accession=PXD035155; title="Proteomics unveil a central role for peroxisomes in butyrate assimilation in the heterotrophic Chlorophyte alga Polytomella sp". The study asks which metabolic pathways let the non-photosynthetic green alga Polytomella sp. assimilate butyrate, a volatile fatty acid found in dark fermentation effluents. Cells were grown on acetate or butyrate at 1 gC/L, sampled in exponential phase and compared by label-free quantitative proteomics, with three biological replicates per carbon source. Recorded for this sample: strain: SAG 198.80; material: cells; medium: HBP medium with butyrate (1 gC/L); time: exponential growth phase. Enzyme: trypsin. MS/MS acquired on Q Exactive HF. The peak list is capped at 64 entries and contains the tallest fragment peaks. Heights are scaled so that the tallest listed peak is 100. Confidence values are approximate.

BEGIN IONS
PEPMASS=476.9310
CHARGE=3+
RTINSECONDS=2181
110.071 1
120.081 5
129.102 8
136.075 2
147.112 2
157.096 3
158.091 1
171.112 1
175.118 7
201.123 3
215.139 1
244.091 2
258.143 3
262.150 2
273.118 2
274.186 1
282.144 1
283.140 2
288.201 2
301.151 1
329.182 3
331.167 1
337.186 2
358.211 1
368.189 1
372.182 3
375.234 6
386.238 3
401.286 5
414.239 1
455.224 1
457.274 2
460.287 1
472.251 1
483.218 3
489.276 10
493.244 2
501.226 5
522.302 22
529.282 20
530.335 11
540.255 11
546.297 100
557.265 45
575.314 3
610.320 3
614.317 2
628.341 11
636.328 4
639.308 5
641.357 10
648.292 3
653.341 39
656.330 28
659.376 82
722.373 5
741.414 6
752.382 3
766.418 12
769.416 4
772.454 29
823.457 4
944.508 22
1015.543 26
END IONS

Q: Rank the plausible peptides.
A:
1. GVSGIAGDILGSQVR - confident

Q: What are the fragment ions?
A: a2 129.102 | b2 157.096 | y1-NH3 158.091 | int. GI 171.112 | y1 175.118 | int. AGD 244.091 | int. SGI 258.143 | int. GSQ 273.118 | y2 274.186 | b4-H2O 283.140 | b4 301.151 | int. SGIA 329.182 | a5 386.238 | b5 414.239 | y4-NH3 472.251 | y4 489.276 | y5-NH3 529.282 | y5 546.297 | y13-NH3(2+) 628.341 | b8-H2O 639.308 | y6 659.376 | b9-H2O 752.382 | y7 772.454 | y9 944.508 | y10 1015.543

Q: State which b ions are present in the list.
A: b2, b4 and b5.

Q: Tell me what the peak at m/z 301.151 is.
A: The annotation at m/z 301.151 is b4, which stands for the first 4 residues (GVSG), charge 1+.

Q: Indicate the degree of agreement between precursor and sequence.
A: The m/z should be 476.9317 in theory, so the error is -1.4 ppm.

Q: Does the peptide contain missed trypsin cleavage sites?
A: No site was missed.